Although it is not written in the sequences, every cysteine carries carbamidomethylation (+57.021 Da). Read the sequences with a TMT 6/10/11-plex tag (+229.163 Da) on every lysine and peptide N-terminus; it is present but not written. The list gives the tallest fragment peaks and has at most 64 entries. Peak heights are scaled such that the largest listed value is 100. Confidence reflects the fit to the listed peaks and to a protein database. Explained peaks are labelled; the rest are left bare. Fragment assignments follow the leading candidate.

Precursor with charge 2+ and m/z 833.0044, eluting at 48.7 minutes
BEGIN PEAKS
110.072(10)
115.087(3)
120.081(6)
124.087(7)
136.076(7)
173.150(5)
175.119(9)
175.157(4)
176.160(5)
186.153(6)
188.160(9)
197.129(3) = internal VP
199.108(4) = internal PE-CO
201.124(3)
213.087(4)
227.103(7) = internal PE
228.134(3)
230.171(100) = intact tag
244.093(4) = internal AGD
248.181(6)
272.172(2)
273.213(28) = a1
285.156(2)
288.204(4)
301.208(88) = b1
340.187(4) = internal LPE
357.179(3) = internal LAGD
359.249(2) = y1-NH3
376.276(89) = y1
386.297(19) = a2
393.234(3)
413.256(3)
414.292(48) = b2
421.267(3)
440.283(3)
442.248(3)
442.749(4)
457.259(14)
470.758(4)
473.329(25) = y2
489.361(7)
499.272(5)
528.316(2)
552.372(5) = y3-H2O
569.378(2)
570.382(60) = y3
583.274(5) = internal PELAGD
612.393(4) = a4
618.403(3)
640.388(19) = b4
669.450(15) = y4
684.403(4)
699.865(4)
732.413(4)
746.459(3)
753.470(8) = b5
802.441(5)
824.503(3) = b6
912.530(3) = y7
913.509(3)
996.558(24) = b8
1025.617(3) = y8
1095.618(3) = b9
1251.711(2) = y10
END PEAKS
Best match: ALPELAGDVPPK
Confidence: very high, 99%
Elemental formula: C71[13C]8H131N15[15N]2O21; Monoisotopic mass: 1663.9915 Da; Precursor error: +1.7 ppm; Source protein: Vacuolar protein sorting-associated protein 37C (Vps37c, Q8R105); Location: 162-173; Precursor neutral mass: 1663.994 Da

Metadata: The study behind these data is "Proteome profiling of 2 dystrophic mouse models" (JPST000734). The sample was obtained from Mus musculus. Experimental condition: strain: C57BL/6 background; material: tibialis anterior muscle; health: mixed: healthy and Duchenne muscular dystrophy models; time: 80 weeks of age; multiplexed genotypes: wild type, mdx, mdx52 (3 mice each); fraction: IEF fraction 39. Proteolysis: trypsin. The mass spectrometer used was Q Exactive, with HCD as the fragmentation method.